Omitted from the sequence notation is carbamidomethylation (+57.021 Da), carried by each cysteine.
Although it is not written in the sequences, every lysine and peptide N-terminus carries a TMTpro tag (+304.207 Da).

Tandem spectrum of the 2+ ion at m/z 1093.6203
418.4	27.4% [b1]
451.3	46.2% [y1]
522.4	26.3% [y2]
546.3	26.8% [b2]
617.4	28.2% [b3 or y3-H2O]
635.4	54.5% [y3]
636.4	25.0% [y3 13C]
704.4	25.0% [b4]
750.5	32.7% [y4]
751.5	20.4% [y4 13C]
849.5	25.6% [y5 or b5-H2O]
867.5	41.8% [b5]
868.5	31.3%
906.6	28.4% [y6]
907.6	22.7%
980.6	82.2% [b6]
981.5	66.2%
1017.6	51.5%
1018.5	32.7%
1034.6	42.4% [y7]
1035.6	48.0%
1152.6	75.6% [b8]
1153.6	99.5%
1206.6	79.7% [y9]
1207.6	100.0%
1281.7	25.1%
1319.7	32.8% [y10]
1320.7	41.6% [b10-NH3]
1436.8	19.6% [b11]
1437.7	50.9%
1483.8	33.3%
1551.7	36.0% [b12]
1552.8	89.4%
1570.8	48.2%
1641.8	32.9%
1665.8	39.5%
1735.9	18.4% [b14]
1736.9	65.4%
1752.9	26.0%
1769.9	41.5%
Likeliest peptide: IQASYIGDQGVDLAK
Match confidence: 99%
Other possibilities: none found
Elemental formula: C85[13C]14H162N20[15N]4O30; Calculated mass: 2185.2240 Da; Share of listed intensity explained: 48%; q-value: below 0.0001; Measured neutral mass: 2185.226 Da; Stretches of unproven order: A3-S4, G7-D8, G10-V11

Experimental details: The sample was prepared from Streptomyces formicae. The sample: material: whole-cell biomass; medium: SFM agar; time: 5 days growth. Proteolysis: trypsin. Setup: Orbitrap Eclipse, CID. Expect fragment mass errors of up to 0.5 m/z.